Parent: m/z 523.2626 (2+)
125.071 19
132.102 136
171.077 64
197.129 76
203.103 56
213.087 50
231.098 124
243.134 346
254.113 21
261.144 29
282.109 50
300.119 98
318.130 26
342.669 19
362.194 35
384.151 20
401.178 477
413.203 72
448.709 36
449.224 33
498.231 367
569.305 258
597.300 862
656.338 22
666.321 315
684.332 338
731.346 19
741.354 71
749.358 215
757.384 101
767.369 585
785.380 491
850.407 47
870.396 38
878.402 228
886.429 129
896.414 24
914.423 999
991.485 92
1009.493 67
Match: REDPVSTEL (prob. 99%)
PTMs: none | Formula: C43H72N12O18 | Calculated monoisotopic mass: 1044.5088 Da | Precursor error: +1.8 ppm | Share of listed intensity explained: 86% | Protein's organism: Homo sapiens | Observed mass: 1044.511 Da
Annotation: 132.102 is y1+, 197.129 is int PV, 203.103 is int TE-CO, 213.087 is int DP, 231.098 is int TE, 243.134 is y2-H2O+, 261.144 is y2+, 300.119 is int STE-H2O, 318.130 is int STE, 342.669 is b6++, 362.194 is y3+, 384.151 is b3-NH3+, 401.178 is b3+, 448.709 is b8-H2O++, 449.224 is y4+, 498.231 is b4+, 569.305 is a5+, 597.300 is b5+, 656.338 is a6+, 666.321 is b6-H2O+, 684.332 is b6+, 757.384 is a7+, 767.369 is b7-H2O+, 785.380 is b7+, 886.429 is a8+, 896.414 is b8-H2O+, 914.423 is b8+

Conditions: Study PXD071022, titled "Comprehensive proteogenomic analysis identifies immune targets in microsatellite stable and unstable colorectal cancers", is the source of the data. The sample originates from Homo sapiens. Conditions of this sample: material: primary tumor tissue (colon); clinical group: colorectal adenocarcinoma; extract: HLA class I peptides (W6/32 immunoprecipitation). Take into account that no protease digestion was applied to these peptides. The instrument in this experiment was Orbitrap Ascend.